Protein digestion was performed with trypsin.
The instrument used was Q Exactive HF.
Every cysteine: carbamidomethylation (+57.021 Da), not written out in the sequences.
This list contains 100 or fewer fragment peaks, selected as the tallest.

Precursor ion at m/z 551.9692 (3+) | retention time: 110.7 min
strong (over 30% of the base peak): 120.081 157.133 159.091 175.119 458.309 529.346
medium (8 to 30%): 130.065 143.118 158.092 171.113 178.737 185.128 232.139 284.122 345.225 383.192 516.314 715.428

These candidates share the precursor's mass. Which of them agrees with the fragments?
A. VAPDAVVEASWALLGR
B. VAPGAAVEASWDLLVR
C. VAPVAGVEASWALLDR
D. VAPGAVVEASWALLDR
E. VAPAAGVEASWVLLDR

VAPDAVVEASWALLGR (A).

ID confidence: almost certain
Assigned peaks:
ion	m/z
y1	175.119
y2	232.139
y3	345.225
y4	458.309
y5	529.346
y6	715.428
b2	171.113
b4	383.192
y1-NH3	158.092
a2	143.118
internal AL-CO	157.133
internal AL	185.128
internal APD	284.122
imm. W	159.091